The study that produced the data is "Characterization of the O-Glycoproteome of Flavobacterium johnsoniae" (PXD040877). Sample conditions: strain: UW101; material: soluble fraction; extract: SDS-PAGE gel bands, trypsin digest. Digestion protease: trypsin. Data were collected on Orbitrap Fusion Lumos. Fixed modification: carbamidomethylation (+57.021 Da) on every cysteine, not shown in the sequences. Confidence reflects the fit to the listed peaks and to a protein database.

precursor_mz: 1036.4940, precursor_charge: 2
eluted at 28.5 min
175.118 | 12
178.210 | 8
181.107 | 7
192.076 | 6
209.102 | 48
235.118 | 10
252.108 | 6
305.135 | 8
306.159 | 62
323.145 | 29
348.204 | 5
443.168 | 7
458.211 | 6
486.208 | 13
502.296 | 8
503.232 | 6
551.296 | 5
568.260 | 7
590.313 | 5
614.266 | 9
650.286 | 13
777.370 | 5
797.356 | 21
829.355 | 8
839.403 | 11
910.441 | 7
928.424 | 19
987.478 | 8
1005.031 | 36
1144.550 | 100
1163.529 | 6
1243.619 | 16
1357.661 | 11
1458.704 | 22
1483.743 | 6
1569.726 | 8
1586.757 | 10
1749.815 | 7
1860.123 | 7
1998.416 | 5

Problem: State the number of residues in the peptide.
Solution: Residue count: 18.

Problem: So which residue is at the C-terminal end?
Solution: Arginine, R.

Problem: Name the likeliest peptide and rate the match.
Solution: AHNYQTNVPHIFTAGDMR
ID confidence: probable

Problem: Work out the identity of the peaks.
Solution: 175.118 [y1] | 181.107 [a2] | 209.102 [b2] | 235.118 [internal PH] | 252.108 [internal HN] | 305.135 [b3-H2O] | 306.159 [y2] | 323.145 [b3] | 458.211 [a4] | 486.208 [b4] | 614.266 [b5] | 650.286 [y6] | 797.356 [y7] | 829.355 [b7] | 910.441 [y8] | 928.424 [b8] | 1144.550 [y10] | 1243.619 [y11] | 1357.661 [y12] | 1458.704 [y13] | 1569.726 [y14-NH3] | 1586.757 [y14] | 1749.815 [y15]